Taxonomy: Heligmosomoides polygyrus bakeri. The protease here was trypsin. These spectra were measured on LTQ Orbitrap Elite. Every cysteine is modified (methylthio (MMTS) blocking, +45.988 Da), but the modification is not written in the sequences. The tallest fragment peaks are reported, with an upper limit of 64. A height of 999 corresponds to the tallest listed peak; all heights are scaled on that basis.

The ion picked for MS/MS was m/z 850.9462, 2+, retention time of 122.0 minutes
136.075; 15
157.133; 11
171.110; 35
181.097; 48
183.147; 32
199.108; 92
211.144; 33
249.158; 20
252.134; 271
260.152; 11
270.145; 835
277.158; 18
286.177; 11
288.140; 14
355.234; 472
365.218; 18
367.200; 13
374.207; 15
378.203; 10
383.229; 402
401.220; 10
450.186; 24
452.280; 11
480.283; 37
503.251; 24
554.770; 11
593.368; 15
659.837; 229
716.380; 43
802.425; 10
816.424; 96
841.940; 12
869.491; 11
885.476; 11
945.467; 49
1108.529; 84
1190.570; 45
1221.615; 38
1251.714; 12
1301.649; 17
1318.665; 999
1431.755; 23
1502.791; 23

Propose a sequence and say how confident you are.
PTAIPIYEPLRPGCK (0.99)

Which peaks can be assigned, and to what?
y(4)+ at 450.186, y(7)+ at 816.424, y(8)+ at 945.467, y(9)+ at 1108.529, y(9)++ at 554.770, y(10)+ at 1221.615, y(11)+ at 1318.665, y(11)++ at 659.837, y(12)+ at 1431.755, y(12)++ at 716.380, y(13)+ at 1502.791, y(14)++ at 802.425, b(2)+ at 199.108, b(3)+ at 270.145, b(4)+ at 383.229, b(5)+ at 480.283, b(6)+ at 593.368, b(8)+ at 885.476, b(11)+ at 1251.714, y(11)-NH3+ at 1301.649, b(2)-H2O+ at 181.097, b(3)-H2O+ at 252.134, b(4)-H2O+ at 365.218, a(4)+ at 355.234, parent-H2O++ at 841.940, int(IP) at 211.144, int(TAI) at 286.177, int(PIY) at 374.207, int(PIYE) at 503.251, Imm-Y at 136.075

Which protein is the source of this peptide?
Galectin (HPBE_LOCUS11953, A0A183FUQ2), residues 10 to 24.

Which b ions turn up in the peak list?
b2, b3, b4, b5, b6, b8 and b11.